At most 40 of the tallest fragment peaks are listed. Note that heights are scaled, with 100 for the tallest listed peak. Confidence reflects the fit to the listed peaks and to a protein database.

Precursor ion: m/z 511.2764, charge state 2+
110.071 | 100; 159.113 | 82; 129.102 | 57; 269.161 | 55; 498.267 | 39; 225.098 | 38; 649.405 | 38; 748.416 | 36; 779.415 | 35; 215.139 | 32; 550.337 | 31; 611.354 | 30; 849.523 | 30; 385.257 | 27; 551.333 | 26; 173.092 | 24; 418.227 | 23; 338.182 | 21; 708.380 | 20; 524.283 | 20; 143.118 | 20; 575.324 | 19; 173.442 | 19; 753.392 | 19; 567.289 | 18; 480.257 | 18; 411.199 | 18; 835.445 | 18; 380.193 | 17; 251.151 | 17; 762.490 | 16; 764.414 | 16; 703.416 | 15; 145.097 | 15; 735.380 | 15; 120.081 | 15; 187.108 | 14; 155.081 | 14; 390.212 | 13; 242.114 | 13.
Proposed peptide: SVSHITQHL (prob. 99%)
Modifications: none
Chemical formula: C44H72N14O14
Monoisotopic mass: 1020.5352 Da
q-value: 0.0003
Precursor neutral mass: 1020.538 Da
Order taken from the database: S1-V2, T6-Q7, H8-L9
Ion assignments:
| m/z | ion |
|---|---|
| 110.071 | immonium H |
| 159.113 | a2 |
| 187.108 | b2 |
| 215.139 | int IT |
| 225.098 | int SH |
| 251.151 | y2-H2O |
| 269.161 | y2 |
| 338.182 | int SHI |
| 380.193 | y3-NH3 |
| 411.199 | b4 |
| 418.227 | y7++ |
| 480.257 | y4-H2O |
| 498.267 | y4 |
| 524.283 | b5 |
| 611.354 | y5 |
| 735.380 | b7-H2O |
| 748.416 | y6 |
| 753.392 | b7 |
| 835.445 | y7 |

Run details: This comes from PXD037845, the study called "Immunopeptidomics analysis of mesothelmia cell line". The sample analysed here came from Homo sapiens. Protease digestion: not performed. Data acquired on Orbitrap Fusion.